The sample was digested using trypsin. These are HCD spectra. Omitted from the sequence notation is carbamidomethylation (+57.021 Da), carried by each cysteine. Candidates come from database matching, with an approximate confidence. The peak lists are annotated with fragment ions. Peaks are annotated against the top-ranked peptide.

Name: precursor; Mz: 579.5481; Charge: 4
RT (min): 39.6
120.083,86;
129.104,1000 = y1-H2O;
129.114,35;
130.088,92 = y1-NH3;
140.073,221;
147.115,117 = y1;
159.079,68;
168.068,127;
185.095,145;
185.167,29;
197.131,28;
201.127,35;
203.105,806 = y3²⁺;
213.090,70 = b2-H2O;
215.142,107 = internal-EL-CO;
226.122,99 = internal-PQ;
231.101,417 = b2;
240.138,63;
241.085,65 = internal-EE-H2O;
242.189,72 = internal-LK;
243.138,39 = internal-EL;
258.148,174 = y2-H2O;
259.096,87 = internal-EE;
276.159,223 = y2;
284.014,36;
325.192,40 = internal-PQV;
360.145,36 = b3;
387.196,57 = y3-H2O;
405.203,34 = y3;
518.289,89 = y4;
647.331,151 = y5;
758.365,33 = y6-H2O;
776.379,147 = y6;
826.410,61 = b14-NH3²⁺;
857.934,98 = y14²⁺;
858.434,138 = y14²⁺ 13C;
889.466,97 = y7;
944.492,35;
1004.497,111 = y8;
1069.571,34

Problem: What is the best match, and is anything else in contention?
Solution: TEELKPQVEEKN(+0.98)LEELEEK (90%); TEELKPQ(+0.98)VEEKNLEELEEK (5%)

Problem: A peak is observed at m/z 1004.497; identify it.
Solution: That's y8 at m/z 1004.497, in other words the last 8 residues (NLEELEEK), charge 1+.